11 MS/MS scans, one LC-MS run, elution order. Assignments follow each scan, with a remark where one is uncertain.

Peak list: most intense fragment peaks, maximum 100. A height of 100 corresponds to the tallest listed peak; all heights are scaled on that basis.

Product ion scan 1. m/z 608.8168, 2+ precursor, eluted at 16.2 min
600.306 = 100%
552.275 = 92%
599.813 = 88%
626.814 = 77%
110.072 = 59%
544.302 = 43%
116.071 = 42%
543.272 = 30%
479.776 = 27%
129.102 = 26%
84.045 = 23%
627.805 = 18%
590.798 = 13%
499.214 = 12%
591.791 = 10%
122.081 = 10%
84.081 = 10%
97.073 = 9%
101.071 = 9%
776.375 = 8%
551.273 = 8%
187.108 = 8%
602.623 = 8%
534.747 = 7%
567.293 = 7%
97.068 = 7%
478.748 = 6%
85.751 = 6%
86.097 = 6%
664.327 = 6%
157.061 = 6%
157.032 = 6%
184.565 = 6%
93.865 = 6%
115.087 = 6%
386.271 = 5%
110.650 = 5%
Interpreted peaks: no assignments
Best candidate: no peptide assigned

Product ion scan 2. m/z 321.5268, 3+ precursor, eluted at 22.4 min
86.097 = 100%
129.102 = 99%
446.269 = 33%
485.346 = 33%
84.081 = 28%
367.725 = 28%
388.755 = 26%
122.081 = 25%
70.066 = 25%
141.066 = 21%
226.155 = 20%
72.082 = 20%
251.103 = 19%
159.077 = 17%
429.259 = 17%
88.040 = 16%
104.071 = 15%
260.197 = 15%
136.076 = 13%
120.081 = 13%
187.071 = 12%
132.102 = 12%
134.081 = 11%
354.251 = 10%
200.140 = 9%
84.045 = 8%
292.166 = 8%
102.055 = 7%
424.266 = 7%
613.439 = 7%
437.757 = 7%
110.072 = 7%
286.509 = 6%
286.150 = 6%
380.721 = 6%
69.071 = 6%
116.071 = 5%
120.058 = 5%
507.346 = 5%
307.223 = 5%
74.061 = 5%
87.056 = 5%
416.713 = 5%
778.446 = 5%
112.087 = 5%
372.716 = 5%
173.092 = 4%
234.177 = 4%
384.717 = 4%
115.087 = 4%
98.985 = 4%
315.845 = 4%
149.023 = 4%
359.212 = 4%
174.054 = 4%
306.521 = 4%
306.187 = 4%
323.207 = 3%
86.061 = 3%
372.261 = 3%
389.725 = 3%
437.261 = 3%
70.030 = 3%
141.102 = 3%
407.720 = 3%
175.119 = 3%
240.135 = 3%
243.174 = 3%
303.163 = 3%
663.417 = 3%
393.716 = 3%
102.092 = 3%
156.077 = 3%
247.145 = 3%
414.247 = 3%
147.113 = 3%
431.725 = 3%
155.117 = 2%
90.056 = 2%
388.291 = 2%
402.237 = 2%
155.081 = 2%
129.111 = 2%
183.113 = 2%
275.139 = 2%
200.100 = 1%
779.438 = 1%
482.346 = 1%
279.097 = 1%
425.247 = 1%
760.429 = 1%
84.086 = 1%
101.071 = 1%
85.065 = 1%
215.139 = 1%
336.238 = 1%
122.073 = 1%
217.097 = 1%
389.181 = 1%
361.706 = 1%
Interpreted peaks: 132.102: y1 | 260.197: y2 | 388.291: y3 | 485.346: y4 | 243.174: y4++ | 613.439: y5 | 307.223: y5++ | 388.755: y6++ | 446.269: y7++ | 187.071: b2 | 437.261: y7-H2O++ | 437.757: y7-NH3++ | 159.077: a2 | 354.251: internal KPK | 482.346: internal KPKK | 70.066: imm P | 84.081: imm K-NH3 | 86.097: imm L/I | 88.040: imm D | 136.076: imm Y
Best candidate: ADYKPKKI (99%)
Modified residues: none | Precursor mass error: -1.1 ppm

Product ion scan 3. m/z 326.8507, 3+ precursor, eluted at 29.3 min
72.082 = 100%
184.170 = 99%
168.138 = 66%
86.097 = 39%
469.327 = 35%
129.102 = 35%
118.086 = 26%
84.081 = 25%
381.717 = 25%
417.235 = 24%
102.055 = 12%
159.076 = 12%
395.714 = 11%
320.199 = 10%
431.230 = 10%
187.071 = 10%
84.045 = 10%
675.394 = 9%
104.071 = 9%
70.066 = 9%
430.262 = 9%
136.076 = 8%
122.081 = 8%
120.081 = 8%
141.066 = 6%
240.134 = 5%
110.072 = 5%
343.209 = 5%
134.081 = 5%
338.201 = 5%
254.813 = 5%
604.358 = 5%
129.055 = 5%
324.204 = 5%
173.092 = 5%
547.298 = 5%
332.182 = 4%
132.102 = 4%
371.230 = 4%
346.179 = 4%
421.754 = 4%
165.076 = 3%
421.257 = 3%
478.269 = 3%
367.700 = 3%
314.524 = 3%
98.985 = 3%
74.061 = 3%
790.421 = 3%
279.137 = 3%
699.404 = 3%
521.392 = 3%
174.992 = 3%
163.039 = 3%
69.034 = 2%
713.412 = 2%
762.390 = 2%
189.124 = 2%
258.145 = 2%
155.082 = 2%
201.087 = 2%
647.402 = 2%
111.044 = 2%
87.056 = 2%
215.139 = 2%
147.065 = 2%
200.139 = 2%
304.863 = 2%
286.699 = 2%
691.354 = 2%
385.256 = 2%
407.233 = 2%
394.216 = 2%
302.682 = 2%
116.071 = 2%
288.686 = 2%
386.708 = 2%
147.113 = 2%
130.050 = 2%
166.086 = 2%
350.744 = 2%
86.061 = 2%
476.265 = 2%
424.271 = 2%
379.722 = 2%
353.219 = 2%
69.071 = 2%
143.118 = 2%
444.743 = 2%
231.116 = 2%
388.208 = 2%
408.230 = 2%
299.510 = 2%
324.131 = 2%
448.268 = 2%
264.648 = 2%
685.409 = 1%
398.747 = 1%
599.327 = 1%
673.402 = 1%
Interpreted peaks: 118.086: y1 | 189.124: y2 | 187.071: b2 | 264.648: b5++ | 691.354: b6 | 346.179: b6++ | 790.421: b7 | 395.714: b7++ | 431.230: b8++ | 386.708: b7-H2O++ | 159.076: a2 | 476.265: internal GRYV | 72.082: imm V | 84.045: imm E-H2O | 84.081: imm K-NH3 | 102.055: imm E | 136.076: imm Y
Best candidate: GEKGRYVAV (75%)

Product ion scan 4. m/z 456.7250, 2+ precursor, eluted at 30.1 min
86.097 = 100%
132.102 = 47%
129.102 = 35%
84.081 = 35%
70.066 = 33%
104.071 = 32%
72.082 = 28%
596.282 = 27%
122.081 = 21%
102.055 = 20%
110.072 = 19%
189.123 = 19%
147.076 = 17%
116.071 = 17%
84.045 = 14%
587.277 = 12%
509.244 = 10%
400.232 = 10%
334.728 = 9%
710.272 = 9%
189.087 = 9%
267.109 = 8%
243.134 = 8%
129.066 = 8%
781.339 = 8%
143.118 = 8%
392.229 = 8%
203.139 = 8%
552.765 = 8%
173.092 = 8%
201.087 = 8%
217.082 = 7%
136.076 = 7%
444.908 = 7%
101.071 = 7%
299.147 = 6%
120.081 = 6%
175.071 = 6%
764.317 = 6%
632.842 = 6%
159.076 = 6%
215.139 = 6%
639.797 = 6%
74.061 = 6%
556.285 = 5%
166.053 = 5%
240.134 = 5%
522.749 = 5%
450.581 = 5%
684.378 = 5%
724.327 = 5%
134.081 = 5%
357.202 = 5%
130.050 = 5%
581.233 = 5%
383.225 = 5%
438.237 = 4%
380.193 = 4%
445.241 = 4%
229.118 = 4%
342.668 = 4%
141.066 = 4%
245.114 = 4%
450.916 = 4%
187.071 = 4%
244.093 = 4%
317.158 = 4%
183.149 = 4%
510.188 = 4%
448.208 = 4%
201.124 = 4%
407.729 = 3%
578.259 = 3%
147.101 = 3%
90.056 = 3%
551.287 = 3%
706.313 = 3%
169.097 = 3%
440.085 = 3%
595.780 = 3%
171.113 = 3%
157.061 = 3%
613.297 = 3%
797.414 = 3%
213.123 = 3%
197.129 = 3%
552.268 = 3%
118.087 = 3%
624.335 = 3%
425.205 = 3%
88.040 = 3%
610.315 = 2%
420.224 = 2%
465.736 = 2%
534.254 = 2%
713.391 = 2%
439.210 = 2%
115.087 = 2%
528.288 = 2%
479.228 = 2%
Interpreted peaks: 132.102: y1 | 189.123: y2 | 243.134: b2 | 380.193: b3 | 724.327: b6 | 171.113: y2-H2O | 578.259: b5-H2O | 706.313: b6-H2O | 764.317: b7-NH3 | 215.139: a2 | 448.208: precursor-NH3++ | 84.045: imm E-H2O | 86.097: imm L/I | 101.071: imm Q | 102.055: imm E | 110.072: imm H
Best candidate: LEHESQGL (70%)

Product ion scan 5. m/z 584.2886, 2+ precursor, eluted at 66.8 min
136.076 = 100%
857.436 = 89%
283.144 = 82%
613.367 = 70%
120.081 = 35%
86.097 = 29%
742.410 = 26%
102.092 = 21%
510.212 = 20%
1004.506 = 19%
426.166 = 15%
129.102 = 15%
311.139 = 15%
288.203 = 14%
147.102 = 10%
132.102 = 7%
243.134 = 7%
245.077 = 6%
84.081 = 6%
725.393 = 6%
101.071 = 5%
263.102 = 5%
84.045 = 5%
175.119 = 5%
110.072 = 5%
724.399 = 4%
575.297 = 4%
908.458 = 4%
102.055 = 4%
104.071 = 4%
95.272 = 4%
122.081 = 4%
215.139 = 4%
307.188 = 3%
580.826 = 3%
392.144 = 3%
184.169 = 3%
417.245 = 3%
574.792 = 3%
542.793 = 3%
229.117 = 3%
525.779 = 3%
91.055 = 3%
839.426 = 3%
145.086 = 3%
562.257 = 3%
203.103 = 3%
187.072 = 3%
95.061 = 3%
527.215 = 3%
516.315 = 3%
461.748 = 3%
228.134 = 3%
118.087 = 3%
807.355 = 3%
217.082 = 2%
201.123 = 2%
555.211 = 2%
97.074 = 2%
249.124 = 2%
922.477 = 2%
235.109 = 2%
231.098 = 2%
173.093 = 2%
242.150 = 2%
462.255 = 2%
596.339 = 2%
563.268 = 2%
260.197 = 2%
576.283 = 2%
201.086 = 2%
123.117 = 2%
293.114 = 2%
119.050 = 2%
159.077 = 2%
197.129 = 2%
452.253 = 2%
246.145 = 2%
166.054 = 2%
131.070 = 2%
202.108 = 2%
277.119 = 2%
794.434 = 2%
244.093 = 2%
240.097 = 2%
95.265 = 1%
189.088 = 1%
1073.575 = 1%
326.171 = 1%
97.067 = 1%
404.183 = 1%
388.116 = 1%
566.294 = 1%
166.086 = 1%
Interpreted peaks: 175.119: y1 | 288.203: y2 | 417.245: y3 | 516.315: y4 | 613.367: y5 | 307.188: y5++ | 742.410: y6 | 857.436: y7 | 1004.506: y8 | 311.139: b2 | 426.166: b3 | 555.211: b4 | 596.339: y5-NH3 | 724.399: y6-H2O | 839.426: y7-H2O | 283.144: a2 | 527.215: a4 | 197.129: internal PV | 201.123: internal VE-CO | 215.139: internal EL-CO | 217.082: internal DE-CO | 229.117: internal VE | 235.109: internal FD-CO | 243.134: internal EL | 245.077: internal DE | 263.102: internal FD | 326.171: internal EPV | 392.144: internal FDE | 84.045: imm E-H2O | 86.097: imm L/I | 102.055: imm E | 120.081: imm F | 136.076: imm Y
Best candidate: YFDEPVELR (99%)
Modified residues: none | Precursor mass error: +1.6 ppm

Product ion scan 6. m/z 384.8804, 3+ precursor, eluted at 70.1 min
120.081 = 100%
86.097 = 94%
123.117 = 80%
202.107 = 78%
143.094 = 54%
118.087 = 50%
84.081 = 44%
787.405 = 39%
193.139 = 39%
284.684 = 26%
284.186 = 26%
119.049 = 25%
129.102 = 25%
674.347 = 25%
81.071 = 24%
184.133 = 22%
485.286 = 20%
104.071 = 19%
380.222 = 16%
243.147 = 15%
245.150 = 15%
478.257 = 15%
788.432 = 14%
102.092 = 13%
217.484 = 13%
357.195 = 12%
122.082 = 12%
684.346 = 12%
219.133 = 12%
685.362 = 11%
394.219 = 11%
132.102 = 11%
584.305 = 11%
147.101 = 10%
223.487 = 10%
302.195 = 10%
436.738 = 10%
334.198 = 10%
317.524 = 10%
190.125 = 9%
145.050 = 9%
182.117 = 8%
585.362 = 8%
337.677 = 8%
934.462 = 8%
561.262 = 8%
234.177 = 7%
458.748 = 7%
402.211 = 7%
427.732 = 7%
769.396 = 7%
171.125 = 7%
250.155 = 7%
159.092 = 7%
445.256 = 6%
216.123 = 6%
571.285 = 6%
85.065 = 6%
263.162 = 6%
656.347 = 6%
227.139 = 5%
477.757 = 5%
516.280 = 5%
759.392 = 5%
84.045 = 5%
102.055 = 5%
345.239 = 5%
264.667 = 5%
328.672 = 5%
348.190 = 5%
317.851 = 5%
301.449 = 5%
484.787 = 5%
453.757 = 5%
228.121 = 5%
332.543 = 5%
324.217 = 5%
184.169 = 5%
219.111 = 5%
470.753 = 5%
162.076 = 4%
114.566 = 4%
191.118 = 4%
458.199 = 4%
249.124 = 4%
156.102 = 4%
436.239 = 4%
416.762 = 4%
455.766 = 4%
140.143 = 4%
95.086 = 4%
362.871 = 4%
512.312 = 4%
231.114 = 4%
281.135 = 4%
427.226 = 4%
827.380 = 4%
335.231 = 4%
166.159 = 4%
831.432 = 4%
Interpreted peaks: no assignments
Best candidate: no confident match

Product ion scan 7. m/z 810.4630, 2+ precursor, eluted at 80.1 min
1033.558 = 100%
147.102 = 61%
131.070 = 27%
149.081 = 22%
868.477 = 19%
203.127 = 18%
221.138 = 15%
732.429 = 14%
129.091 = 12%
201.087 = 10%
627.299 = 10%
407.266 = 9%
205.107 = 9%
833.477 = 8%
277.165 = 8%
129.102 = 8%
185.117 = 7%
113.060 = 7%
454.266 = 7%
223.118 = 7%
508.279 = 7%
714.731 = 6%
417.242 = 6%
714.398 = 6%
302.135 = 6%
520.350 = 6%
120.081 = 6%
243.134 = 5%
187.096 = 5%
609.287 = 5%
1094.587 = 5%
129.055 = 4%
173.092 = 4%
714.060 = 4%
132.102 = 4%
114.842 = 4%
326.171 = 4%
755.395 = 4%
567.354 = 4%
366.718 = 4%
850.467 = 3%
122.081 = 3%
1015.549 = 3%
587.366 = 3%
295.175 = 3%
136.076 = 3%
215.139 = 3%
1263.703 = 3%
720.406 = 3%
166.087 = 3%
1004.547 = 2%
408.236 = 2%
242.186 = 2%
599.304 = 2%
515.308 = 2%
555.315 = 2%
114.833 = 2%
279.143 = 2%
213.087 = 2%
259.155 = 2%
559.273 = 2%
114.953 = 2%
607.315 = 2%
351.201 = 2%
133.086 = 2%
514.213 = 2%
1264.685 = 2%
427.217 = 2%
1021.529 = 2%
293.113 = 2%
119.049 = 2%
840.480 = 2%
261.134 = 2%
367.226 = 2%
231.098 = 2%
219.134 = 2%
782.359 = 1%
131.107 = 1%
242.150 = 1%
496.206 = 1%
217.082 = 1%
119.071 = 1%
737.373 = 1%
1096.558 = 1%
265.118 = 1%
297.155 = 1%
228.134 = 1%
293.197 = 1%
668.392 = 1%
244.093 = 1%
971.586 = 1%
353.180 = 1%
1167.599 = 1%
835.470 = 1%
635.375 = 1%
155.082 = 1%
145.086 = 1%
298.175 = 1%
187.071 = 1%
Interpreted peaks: no assignments
Best candidate: not identified

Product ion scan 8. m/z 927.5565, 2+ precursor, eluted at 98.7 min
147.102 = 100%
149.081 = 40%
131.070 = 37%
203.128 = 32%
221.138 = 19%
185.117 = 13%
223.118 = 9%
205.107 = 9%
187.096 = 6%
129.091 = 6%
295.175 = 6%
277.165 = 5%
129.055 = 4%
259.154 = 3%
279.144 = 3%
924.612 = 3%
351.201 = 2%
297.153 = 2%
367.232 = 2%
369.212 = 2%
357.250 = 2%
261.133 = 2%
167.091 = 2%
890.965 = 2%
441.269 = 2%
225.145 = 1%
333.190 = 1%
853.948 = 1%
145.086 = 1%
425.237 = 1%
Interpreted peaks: no assignments
Best candidate: unidentified

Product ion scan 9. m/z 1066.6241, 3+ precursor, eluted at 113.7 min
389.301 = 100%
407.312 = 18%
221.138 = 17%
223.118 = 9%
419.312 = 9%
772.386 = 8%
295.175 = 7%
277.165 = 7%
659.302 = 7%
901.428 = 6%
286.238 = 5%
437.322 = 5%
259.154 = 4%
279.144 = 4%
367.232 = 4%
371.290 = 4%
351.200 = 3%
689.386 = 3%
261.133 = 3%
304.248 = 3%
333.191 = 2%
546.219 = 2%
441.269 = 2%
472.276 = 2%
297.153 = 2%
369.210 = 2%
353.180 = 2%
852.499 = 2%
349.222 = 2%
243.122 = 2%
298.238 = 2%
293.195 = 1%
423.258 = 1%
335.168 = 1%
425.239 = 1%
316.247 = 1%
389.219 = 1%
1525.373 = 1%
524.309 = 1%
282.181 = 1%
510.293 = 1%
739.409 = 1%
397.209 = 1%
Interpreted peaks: no assignments
Best candidate: none found

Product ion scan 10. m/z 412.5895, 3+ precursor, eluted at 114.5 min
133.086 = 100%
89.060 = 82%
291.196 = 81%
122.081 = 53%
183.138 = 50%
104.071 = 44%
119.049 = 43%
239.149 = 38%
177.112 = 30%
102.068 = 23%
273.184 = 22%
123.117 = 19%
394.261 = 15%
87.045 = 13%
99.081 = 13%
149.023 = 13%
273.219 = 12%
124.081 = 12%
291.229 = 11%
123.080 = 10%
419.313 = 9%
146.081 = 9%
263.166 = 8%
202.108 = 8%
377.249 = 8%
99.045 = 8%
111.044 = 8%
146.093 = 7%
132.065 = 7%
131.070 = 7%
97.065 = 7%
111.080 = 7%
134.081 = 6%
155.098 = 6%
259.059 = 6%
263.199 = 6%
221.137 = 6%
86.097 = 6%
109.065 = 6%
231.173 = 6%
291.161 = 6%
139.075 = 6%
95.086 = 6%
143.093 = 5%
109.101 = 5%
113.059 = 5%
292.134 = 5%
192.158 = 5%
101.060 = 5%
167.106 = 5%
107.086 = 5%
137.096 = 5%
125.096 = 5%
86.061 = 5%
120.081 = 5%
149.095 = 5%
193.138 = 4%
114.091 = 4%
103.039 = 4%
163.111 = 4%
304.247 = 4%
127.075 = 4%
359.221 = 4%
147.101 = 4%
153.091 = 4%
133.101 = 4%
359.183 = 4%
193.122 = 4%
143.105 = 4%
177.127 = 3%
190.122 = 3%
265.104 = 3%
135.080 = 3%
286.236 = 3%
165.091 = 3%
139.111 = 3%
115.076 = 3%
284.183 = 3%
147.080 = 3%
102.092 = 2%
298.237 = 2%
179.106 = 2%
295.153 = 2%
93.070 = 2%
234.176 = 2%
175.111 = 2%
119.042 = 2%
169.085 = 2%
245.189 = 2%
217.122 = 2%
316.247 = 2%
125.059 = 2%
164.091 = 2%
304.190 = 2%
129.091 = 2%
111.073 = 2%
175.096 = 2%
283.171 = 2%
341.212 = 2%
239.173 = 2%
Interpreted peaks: no assignments
Best candidate: no peptide assigned

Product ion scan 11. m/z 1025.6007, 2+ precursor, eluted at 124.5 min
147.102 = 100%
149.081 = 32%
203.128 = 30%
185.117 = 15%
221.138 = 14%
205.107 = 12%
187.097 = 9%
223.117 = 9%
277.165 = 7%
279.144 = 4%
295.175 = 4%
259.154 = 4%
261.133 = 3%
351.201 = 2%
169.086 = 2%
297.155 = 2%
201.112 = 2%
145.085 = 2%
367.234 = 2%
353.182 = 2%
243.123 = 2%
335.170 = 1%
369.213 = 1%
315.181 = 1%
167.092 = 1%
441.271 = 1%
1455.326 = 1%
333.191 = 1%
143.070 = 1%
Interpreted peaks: no assignments
Best candidate: unidentified

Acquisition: This one is from Homo sapiens. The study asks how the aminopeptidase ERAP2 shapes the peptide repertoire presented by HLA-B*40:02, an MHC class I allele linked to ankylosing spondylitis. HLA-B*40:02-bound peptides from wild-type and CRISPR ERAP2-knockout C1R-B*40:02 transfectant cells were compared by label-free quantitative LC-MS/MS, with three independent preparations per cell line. Note that the peptides were measured with no protease digestion. Run on Q Exactive, fragmented with HCD.